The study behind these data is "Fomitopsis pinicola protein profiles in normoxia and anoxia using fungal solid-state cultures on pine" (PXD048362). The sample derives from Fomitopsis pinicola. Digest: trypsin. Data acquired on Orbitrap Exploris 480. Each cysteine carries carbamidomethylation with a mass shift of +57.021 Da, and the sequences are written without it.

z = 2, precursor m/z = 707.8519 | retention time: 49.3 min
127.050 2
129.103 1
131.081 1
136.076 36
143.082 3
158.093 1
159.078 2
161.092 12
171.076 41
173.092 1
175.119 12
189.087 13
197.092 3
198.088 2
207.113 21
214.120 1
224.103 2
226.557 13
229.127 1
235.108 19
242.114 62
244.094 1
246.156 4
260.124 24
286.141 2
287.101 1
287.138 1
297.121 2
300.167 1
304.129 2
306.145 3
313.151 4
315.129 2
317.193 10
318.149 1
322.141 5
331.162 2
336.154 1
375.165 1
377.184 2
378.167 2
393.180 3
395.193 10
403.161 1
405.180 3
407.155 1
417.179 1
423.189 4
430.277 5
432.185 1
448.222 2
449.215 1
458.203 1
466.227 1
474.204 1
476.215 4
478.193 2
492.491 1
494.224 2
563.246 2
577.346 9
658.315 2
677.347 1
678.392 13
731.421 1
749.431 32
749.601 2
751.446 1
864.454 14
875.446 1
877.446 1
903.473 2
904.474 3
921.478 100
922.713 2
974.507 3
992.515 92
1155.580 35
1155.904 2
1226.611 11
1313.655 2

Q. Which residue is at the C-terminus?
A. That is arginine (R).

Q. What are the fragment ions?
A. 131.081 -> int. SA-CO, 136.076 -> imm Y, 143.082 -> int. AA, 158.093 -> y1-NH3, 159.078 -> int. SA, 161.092 -> a2, 171.076 -> b2-H2O, 173.092 -> int. AT, 175.119 -> y1, 189.087 -> b2, 207.113 -> int. AY-CO, 229.127 -> y2-NH3, 235.108 -> int. AY, 242.114 -> b3-H2O, 244.094 -> int. AGD, 246.156 -> y2, 260.124 -> b3, 300.167 -> y3-NH3, 304.129 -> int. SAY-H2O, 306.145 -> int. AYA, 315.129 -> int. AGDA, 317.193 -> y3, 322.141 -> int. SAY, 393.180 -> int. SAYA, 395.193 -> a4, 405.180 -> b4-H2O, 407.155 -> int. YAGD, 423.189 -> b4, 430.277 -> y4, 466.227 -> a5, 476.215 -> b5-H2O, 494.224 -> b5, 577.346 -> y5, 678.392 -> y6, 731.421 -> y7-H2O, 749.431 -> y7, 864.454 -> y8, 903.473 -> y9-H2O, 921.478 -> y9, 974.507 -> y10-H2O, 992.515 -> y10, 1155.580 -> y11, 1226.611 -> y12, 1313.655 -> y13

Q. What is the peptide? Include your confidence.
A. TSAYAGDATFIAAR
Reliability: high, 99%

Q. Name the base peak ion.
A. At m/z 921.478 the ion is y9, which denotes the last 9 residues (GDATFIAAR), charge 1+.

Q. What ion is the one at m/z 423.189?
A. m/z 423.189 = b4; the first 4 residues (TSAY), charge 1+.

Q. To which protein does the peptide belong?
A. Carboxylic ester hydrolase (DAEQUDRAFT_765725, A0A165Q9T4, Daedalea quercina), residues 414 to 427; number of other genes with the same peptide: 1.